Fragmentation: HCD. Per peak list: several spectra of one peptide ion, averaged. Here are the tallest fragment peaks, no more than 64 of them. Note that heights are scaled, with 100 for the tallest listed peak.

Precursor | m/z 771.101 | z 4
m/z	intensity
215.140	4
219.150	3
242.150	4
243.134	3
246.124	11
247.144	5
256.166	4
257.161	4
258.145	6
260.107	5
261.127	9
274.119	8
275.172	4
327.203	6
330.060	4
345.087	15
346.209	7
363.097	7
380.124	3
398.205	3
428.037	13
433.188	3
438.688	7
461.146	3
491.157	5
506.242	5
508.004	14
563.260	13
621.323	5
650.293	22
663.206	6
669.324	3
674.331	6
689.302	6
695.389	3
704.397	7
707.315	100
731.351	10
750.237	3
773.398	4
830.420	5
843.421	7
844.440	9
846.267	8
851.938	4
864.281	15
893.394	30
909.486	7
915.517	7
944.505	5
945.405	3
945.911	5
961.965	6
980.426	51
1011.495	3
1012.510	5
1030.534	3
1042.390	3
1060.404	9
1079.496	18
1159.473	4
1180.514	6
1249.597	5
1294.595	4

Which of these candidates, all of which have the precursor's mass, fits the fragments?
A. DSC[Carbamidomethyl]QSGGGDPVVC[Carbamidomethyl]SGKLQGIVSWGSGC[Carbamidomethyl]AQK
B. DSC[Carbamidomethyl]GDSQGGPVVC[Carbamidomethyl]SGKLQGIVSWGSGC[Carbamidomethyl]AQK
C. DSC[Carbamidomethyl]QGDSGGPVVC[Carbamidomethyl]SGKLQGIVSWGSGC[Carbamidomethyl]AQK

DSC[Carbamidomethyl]QGDSGGPVVC[Carbamidomethyl]SGKLQGIVSWGSGC[Carbamidomethyl]AQK, choice C. The number of matched b and y ions is 18 for A, 18 for B and 20 for C.

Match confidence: 0.99
Peak identities: 242.150 (int LQ); 246.124 (int SW-CO); 257.161 (y(2)-H2O+); 258.145 (y(2)-NH3+); 260.107 (int VC[Carbamidomethyl]); 274.119 (int SW); 275.172 (y(2)+); 345.087 (b(3)-H2O+); 346.209 (y(3)+); 363.097 (b(3)+); 433.188 (int C[Carbamidomethyl]SGK); 438.688 (y(8)-NH3++); 461.146 (int C[Carbamidomethyl]QGD); 491.157 (b(4)+); 506.242 (y(4)+); 563.260 (y(5)+); 650.293 (y(6)+); 663.206 (b(6)+); 689.302 (y(7)-H2O+); 707.315 (y(7)+); 750.237 (b(7)+); 846.267 (b(9)-H2O+); 864.281 (b(9)+); 893.394 (y(8)+); 945.405 (b(19)++); 945.911 (b(19)++ M+1); 961.965 (y(18)++); 980.426 (y(9)+); 1011.495 (y(19)++); 1042.390 (b(11)-H2O+); 1060.404 (b(11)+); 1079.496 (y(10)+); 1159.473 (b(12)+); 1249.597 (y(12)+)